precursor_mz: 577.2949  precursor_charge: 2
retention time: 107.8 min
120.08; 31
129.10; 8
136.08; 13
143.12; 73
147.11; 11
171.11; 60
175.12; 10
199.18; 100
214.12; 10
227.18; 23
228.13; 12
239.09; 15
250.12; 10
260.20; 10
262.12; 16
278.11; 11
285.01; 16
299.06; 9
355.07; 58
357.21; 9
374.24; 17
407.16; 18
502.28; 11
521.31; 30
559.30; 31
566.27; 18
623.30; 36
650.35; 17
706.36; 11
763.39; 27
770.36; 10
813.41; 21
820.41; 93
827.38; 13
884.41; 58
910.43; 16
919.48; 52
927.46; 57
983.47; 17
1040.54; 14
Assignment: AVVGGFGPFM[+15.9949]R (confidence 99%)
Formula: C53H80N14O13S
Theoretical neutral mass: 1152.5750 Da
Intensity explained: 54%
Backbone bonds with an ion: 7 of 10
Protein: 7-alpha-hydroxysteroid dehydrogenase (NAMH_0962, B9L9Q6)
Residues: 96-106
Order not fixed by the main ion series: A1-V2, P8-M10
Peak assignments:
ion	m/z
y1+ +R	175.12
y4+ +PFM[+15.9949]	566.27
y5+ +G	623.30
y6+ +F	770.36
y7+ +G	827.38
y8+ +G	884.41
y9+ +V	983.47
b2+ +AV	171.11
y4-CH4SO+	502.28
y5-CH4SO+	559.30
y6-CH4SO+	706.36
y7-CH4SO+	763.39
y8-CH4SO+	820.41
y9-CH4SO+	919.48
a2+	143.12
VGG internal	214.12
GGF internal	262.12
imm. F	120.08

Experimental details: The sample originates from Nautilia sp. PV-1. Experimental condition: strain: PV-1; material: cells; genome: NZ_CP026530. Digestion enzyme: trypsin. These spectra were measured on Q Exactive HF.